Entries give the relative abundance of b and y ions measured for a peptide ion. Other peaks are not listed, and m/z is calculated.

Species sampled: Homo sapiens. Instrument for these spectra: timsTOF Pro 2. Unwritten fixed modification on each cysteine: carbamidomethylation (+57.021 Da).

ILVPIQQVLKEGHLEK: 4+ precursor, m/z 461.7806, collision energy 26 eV
1. m/z=654.8671, I=100 <y11++>
2. m/z=389.2395, I=74 <y3+>
3. m/z=420.7323, I=69 <y7++>
4. m/z=276.1554, I=66 <y2+>
5. m/z=759.9355, I=52 <y13++>
6. m/z=711.4092, I=44 <y12++>
7. m/z=840.4574, I=31 <y7+>
8. m/z=712.3624, I=13 <y6+>

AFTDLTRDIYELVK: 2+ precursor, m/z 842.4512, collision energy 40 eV
1. m/z=649.3192, I=100 <b6+>
2. m/z=764.4553, I=70 <y6+>
3. m/z=246.1812, I=67 <y2+>
4. m/z=920.4472, I=54 <b8+>
5. m/z=548.2715, I=53 <b5+>
6. m/z=488.3079, I=45 <y4+>
7. m/z=651.3712, I=44 <y5+>
8. m/z=1033.5312, I=40 <b9+>
9. m/z=1537.7897, I=35 <b13+>
10. m/z=1325.6372, I=33 <b11+>
11. m/z=1438.7213, I=24 <b12+>

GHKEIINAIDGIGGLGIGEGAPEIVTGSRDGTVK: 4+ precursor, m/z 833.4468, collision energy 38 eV
1. m/z=921.9814, I=100 <y19++>
2. m/z=744.9121, I=80 <b15++>
3. m/z=688.3701, I=79 <b14++>
4. m/z=631.3409, I=69 <y12++>
5. m/z=836.9286, I=67 <y17++>
6. m/z=743.8967, I=61 <y15++>
7. m/z=488.7823, I=60 <b9++>
8. m/z=922.9969, I=60 <b19++>
9. m/z=1035.5526, I=59 <b22++>
10. m/z=893.4707, I=57 <y18++>
11. m/z=1035.5449, I=52 <y22++>
12. m/z=773.4229, I=52 <b16++>
13. m/z=432.2403, I=52 <b8++>
14. m/z=404.2504, I=51 <y4+>
15. m/z=574.8066, I=50 <b11++>
16. m/z=920.4796, I=48 <y9+>
17. m/z=829.9648, I=44 <b17++>
18. m/z=565.3093, I=42 <b5+>
19. m/z=679.8674, I=40 <y13++>
20. m/z=1007.0342, I=39 <y21++>
21. m/z=1120.5977, I=39 <y24++>
22. m/z=1375.7328, I=39 <b14+>
23. m/z=808.4179, I=37 <y16++>
24. m/z=858.4756, I=37 <b18++>
25. m/z=631.3486, I=36 <b12++>
26. m/z=978.5234, I=36 <y20++>
27. m/z=659.8593, I=35 <b13++>
28. m/z=1132.6321, I=32 <y11+>
29. m/z=1261.6747, I=31 <y12+>
30. m/z=1148.6058, I=29 <b11+>
31. m/z=452.2252, I=29 <b4+>
32. m/z=863.4734, I=29 <b8+>
33. m/z=1545.8384, I=29 <b16+>
34. m/z=1019.5480, I=28 <y10+>
35. m/z=1178.1112, I=27 <y25++>
36. m/z=1615.8286, I=27 <y16+>
37. m/z=1091.5844, I=25 <b10+>
38. m/z=1100.0739, I=22 <b23++>
39. m/z=987.0262, I=20 <b21++>
40. m/z=792.4363, I=18 <b7+>
41. m/z=1261.6899, I=17 <b12+>
42. m/z=1358.7274, I=13 <y13+>
43. m/z=678.3933, I=9 <b6+>